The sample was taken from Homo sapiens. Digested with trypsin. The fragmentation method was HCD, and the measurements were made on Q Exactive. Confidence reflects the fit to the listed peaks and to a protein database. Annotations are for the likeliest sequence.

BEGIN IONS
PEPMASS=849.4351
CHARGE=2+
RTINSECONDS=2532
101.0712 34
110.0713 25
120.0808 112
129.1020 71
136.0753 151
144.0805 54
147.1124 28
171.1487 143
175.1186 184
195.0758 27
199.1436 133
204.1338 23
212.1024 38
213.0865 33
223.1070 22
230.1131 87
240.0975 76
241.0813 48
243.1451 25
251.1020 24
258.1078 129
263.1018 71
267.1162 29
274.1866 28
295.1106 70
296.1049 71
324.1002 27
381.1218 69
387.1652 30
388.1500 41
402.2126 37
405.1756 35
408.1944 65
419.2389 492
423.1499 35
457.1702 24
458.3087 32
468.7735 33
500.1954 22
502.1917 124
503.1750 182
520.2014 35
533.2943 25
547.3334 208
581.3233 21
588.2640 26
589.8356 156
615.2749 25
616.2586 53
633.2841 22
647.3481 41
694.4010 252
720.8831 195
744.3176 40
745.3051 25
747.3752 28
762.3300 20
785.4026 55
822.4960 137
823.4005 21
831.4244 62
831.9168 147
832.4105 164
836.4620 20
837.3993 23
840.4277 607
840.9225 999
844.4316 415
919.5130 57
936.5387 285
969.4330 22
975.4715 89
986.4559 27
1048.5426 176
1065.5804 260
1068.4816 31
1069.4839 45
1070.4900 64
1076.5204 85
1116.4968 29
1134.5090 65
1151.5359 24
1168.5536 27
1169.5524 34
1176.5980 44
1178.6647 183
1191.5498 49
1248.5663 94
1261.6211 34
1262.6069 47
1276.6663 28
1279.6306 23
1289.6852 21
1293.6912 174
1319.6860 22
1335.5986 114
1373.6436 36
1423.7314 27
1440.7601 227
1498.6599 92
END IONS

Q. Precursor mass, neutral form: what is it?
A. 1696.856 Da, the result of (m/z minus 1.00728) times 2.

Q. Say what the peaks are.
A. [(175.1186, "y1"), (419.2389, "y3"), (547.3334, "y4"), (694.4010, "y5"), (822.4960, "y6"), (936.5387, "y7"), (468.7735, "y7(2+)"), (1065.5804, "y8"), (533.2943, "y8(2+)"), (1178.6647, "y9"), (589.8356, "y9(2+)"), (1293.6912, "y10"), (647.3481, "y10(2+)"), (1440.7601, "y11"), (720.8831, "y11(2+)"), (785.4026, "y12(2+)"), (258.1078, "b2"), (405.1756, "b3"), (520.2014, "b4"), (633.2841, "b5"), (762.3300, "b6"), (1151.5359, "b9"), (1279.6306, "b10"), (402.2126, "y3-NH3"), (919.5130, "y7-NH3"), (581.3233, "y9-NH3(2+)"), (1276.6663, "y10-NH3"), (1423.7314, "y11-NH3"), (240.0975, "b2-H2O"), (241.0813, "b2-NH3"), (387.1652, "b3-H2O"), (388.1500, "b3-NH3"), (502.1917, "b4-H2O"), (503.1750, "b4-NH3"), (615.2749, "b5-H2O"), (616.2586, "b5-NH3"), (744.3176, "b6-H2O"), (745.3051, "b6-NH3"), (986.4559, "b8-H2O"), (1134.5090, "b9-NH3"), (1261.6211, "b10-H2O"), (1262.6069, "b10-NH3"), (101.0712, "a1"), (230.1131, "a2"), (840.4277, "prec-H2O(2+)"), (840.9225, "prec-NH3(2+)"), (243.1451, "internal-NK"), (263.1018, "internal-FD"), (120.0808, "Imm-F")]

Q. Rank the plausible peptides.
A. QEFDLENKFKPFR
Match probability: 0.99
Looks chimeric with: VVYSGDTMPC[Carbamidomethyl]EALVR, charge 2, m/z 848.90; its peaks: b2 199.1436, y2 274.1866, y4 458.3087, y6 747.3752, y7 844.4316, y8 975.4715, y9 1076.5204, y10 1191.5498, y11 1248.5663, y12 1335.5986, y13 1498.6599